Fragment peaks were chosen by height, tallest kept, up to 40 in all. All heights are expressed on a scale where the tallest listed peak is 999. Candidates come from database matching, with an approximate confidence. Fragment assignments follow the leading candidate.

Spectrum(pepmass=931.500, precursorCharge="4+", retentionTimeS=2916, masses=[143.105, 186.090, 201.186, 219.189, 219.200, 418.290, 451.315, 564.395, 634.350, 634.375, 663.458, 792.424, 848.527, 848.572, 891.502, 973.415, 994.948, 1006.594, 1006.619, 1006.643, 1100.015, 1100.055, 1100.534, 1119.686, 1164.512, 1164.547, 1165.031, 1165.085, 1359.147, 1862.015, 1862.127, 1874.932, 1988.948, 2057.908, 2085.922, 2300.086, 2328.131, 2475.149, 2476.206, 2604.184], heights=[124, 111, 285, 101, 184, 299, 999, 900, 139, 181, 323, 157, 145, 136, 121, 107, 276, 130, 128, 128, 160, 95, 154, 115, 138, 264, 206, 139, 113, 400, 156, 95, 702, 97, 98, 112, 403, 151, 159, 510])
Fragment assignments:
- 451.315: y1 +K(+304.21)
- 564.395: y2 +I
- 663.458: y3 +V
- 1006.619: y7
- 1119.686: y8 +L
- 418.290: b1 +(+304.21)-L
- 634.375: b3 +TD
- 792.424: b5 +GT
- 891.502: b6 +V
- 1874.932: b14
- 1988.948: b15 +N
- 1100.055: b17^2+ +PI
- 2328.131: b18 +E
- 1164.547: b18^2+
- 2475.149: b19 +F
- 2604.184: b20 +E
- 1359.147: b21^2+ +L
Ranking:
1. (+304.21)-LTDGTVFDSSFERDNPIEFELGTGQVIK(+304.21) | fairly confident
Molecular formula: C152[13C]14H260N40[15N]2O54 | Monoisotopic mass: 3721.9300 Da | Share of listed intensity explained: 60% | Taxon: Arachis hypogaea | Precursor neutral mass: 3721.971 Da | Order not fixed by the main ion series: T2-D3, G4-T5, F7-D14, P16-I17, G22-Q25

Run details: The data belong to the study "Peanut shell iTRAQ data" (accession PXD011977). The sample derives from Arachis hypogaea. Conditions of this sample: run type: fraction series; material: shell; extract: high-pH reversed-phase peptide fraction; itraq channels: mixed treatment conditions. The protease used was trypsin. Instrument for these spectra: TripleTOF 5600.